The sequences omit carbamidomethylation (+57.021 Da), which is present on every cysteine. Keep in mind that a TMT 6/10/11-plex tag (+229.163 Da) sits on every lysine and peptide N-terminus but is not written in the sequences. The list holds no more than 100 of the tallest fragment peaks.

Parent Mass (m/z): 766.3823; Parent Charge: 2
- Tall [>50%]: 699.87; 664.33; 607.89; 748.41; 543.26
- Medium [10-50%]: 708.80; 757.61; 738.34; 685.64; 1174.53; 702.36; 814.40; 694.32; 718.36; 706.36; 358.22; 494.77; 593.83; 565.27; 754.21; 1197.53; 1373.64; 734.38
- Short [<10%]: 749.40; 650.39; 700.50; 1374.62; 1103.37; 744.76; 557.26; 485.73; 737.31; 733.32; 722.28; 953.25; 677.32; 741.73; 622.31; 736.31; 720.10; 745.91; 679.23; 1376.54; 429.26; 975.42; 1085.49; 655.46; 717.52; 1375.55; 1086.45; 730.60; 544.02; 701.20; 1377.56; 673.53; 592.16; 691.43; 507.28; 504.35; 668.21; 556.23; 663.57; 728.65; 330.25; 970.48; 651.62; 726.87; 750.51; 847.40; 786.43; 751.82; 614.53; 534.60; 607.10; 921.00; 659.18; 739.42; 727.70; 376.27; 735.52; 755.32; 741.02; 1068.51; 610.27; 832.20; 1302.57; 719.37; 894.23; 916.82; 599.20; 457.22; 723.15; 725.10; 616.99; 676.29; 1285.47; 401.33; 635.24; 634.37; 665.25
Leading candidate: QAQQERDELAD
ID confidence: very strong, 99%
Also possible: -
Mods: only the fixed ones
Neutral mass: 1530.750 Da
Ions assigned: 330.25 is a1, 358.22 is b1, 401.33 is a2, 429.26 is b2, 485.73 is b6^2, 543.26 is b7^2 or y9-H2O^2, 557.26 is b3, 607.89 is b8^2, 664.33 is b9^2, 699.87 is b10^2, 718.36 is y6, 719.37 is y6 13C, 757.61 is parent-H2O^2, 786.43 is a5, 814.40 is b5, 847.40 is y7, 970.48 is b6, 975.42 is y8, 1068.51 is b7-NH3, 1103.37 is y9, 1174.53 is y10, 1197.53 is b8-NH3

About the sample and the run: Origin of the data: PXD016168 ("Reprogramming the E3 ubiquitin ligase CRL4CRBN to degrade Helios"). Species of origin: Homo sapiens. Experimental condition: run type: fraction series; strain: Jurkat; material: cells; health: T-cell acute lymphoblastic leukemia cell line; time: 4 hours; tmt channels: vehicle (DMSO) x3, ALV1 1 µM, ALV2 1 µM; fraction: 4. The protein sample was treated with trypsin for digestion. Setup: Orbitrap Fusion Lumos, CID. The fragment scans are low resolution (about ±0.5 m/z).